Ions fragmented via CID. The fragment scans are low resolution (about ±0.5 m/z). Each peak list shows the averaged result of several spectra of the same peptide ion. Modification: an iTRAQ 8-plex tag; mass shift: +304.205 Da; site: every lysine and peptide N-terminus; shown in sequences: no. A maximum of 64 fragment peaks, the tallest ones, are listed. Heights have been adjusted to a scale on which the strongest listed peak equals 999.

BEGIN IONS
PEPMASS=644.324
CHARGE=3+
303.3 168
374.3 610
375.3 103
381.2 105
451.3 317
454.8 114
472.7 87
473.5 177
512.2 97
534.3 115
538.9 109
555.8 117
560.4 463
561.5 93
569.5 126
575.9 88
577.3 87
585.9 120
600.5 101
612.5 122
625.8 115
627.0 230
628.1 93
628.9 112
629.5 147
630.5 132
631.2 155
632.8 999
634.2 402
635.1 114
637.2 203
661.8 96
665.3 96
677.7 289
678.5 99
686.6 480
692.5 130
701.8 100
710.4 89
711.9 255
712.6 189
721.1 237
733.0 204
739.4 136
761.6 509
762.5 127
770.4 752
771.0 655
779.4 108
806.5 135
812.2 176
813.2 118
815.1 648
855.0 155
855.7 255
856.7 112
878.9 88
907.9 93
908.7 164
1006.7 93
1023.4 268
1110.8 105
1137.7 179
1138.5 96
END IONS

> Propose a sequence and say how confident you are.
NDNLFDNFSSVAQR
Reliability: 99%

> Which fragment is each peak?
y2 +QR 303.3
y3 +A 374.3
y4 +V 473.5
y5 +S 560.4
y10(2+) 585.9
b2 +ND 534.3
b4 +NL 761.6
b7 +FDN 1137.7
b7(2+) 569.5
b9(2+) +FS 686.6
b11(2+) +SV 779.4
b12(2+) +A 815.1
b11-18(2+) 770.4
b5 or y8 908.7
y9 or b6 1023.4
y3+i 375.3
y5+i 561.5
b4+i 762.5
b7+i 1138.5

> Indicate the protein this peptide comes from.
Stearoyl-[acyl-carrier-protein] 9-desaturase 7, chloroplastic (FAB2, O22832), residues 313 to 326.